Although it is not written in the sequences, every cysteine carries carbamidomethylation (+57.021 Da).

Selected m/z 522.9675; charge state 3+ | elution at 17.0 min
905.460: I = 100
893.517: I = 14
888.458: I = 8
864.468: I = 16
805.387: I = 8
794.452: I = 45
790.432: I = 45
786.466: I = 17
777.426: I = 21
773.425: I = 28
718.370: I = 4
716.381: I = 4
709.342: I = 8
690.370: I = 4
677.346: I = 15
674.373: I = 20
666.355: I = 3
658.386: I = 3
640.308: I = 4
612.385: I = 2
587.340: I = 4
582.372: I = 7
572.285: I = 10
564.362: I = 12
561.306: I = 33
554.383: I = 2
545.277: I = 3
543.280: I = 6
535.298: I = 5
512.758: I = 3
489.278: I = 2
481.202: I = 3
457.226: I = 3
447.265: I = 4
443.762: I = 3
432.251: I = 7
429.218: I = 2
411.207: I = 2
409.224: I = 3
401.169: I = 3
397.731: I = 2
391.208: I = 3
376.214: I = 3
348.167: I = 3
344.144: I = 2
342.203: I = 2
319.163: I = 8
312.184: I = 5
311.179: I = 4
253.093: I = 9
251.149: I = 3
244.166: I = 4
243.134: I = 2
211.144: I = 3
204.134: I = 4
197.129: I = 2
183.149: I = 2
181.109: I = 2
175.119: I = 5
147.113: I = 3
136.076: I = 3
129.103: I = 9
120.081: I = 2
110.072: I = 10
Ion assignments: 147.113: y1, 204.134: y2, 319.163: y3, 432.251: y4, 674.373: y6, 888.458: y8, 582.372: b5, 794.452: b7, 397.731: b7++, 893.517: b8, 447.265: b8++, 129.103: y1-H2O, 543.280: y5-H2O, 564.362: b5-H2O, 777.426: b7-NH3, 342.203: VIE internal
Potential peptides: {"KRPLSPDVIEIDGK": 0.99}
Modified residues: none
Elemental formula: C69H119N19O22
Error: +1.9 ppm
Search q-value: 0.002
Precursor neutral mass: 1565.881 Da
Cleavage: one end was not made by the enzyme
Residues whose order the peaks leave open: K1-S5, I9-E10

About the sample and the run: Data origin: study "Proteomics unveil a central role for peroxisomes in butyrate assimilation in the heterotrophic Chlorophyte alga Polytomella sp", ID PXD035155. The sample was prepared from Polytomella sp. SAG 198.80. Proteins were digested with trypsin. Analysis was carried out on Q Exactive HF.